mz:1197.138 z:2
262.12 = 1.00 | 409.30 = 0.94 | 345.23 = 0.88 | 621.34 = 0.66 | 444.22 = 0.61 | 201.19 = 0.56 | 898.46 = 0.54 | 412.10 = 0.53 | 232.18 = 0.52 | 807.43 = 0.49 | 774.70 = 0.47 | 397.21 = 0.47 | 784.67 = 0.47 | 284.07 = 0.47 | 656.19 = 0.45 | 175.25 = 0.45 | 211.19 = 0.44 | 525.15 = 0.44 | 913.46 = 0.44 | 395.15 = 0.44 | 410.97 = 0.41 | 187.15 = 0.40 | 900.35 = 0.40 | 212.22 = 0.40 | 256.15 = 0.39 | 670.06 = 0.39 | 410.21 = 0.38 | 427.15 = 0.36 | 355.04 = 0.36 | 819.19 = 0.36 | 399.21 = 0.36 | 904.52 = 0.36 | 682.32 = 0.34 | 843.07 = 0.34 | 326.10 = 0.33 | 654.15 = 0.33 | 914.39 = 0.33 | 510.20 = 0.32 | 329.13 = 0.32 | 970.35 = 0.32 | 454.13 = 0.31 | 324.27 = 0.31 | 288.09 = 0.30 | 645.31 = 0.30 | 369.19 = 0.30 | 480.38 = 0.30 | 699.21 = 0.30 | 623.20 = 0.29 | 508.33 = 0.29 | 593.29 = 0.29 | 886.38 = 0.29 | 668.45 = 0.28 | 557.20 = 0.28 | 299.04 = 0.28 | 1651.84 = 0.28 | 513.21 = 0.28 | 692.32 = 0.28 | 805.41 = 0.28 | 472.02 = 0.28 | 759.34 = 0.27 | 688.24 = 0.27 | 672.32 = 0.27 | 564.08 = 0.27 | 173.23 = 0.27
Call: TVQTIEAC(+57.02)IANFFNQVLVLGR
Certainty: 99%
Modifications: carbamidomethylation on C8
Molecular formula: C107H173N29O31S
Calculated mass: 2392.2573 Da
Explained intensity: 23%
Cleavages seen: 11 of 20
Protein match: Sister chromatid cohesion protein PDS5 homolog A (Pds5a, Q6A026)
Species: Mus musculus
Neutral mass: 2392.261 Da
Order not fixed by the main ion series: T1-V2, T4-E6, A7-A10, N11-F13, Q15-V16
Assignments:
262.12 = 1.00 <n/a> | 409.30 = 0.94 <n/a> | 345.23 = 0.88 <y(3)> | 621.34 = 0.66 <n/a> | 444.22 = 0.61 <y(4)> | 201.19 = 0.56 <b(2)> | 898.46 = 0.54 <y(8)> | 412.10 = 0.53 <n/a> | 232.18 = 0.52 <y(2)> | 807.43 = 0.49 <n/a> | 774.70 = 0.47 <n/a> | 397.21 = 0.47 <n/a> | 784.67 = 0.47 <y(7)> | 284.07 = 0.47 <n/a> | 656.19 = 0.45 <n/a> | 175.25 = 0.45 <y(1)> | 211.19 = 0.44 <n/a> | 525.15 = 0.44 <n/a> | 913.46 = 0.44 <n/a> | 395.15 = 0.44 <n/a> | 410.97 = 0.41 <n/a> | 187.15 = 0.40 <n/a> | 900.35 = 0.40 <n/a> | 212.22 = 0.40 <n/a> | 256.15 = 0.39 <n/a> | 670.06 = 0.39 <n/a> | 410.21 = 0.38 <n/a> | 427.15 = 0.36 <n/a> | 355.04 = 0.36 <n/a> | 819.19 = 0.36 <n/a> | 399.21 = 0.36 <n/a> | 904.52 = 0.36 <n/a> | 682.32 = 0.34 <n/a> | 843.07 = 0.34 <n/a> | 326.10 = 0.33 <n/a> | 654.15 = 0.33 <y(11)++> | 914.39 = 0.33 <n/a> | 510.20 = 0.32 <n/a> | 329.13 = 0.32 <b(3)> | 970.35 = 0.32 <n/a> | 454.13 = 0.31 <n/a> | 324.27 = 0.31 <n/a> | 288.09 = 0.30 <n/a> | 645.31 = 0.30 <n/a> | 369.19 = 0.30 <n/a> | 480.38 = 0.30 <n/a> | 699.21 = 0.30 <n/a> | 623.20 = 0.29 <n/a> | 508.33 = 0.29 <n/a> | 593.29 = 0.29 <n/a> | 886.38 = 0.29 <b(8)-NH3> | 668.45 = 0.28 <n/a> | 557.20 = 0.28 <y(5)> | 299.04 = 0.28 <n/a> | 1651.84 = 0.28 <n/a> | 513.21 = 0.28 <n/a> | 692.32 = 0.28 <n/a> | 805.41 = 0.28 <n/a> | 472.02 = 0.28 <n/a> | 759.34 = 0.27 <n/a> | 688.24 = 0.27 <n/a> | 672.32 = 0.27 <b(6)> | 564.08 = 0.27 <n/a> | 173.23 = 0.27 <a(2)>

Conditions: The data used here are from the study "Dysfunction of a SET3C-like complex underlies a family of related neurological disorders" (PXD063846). This sample is of Mus musculus origin. Experimental condition: material: cells; treatment: bait: wild-type EGFP-ANKRD11. The proteins underwent trypsin digestion. The peptide ions were fragmented by HCD. Fragment tolerance: 0.5 m/z.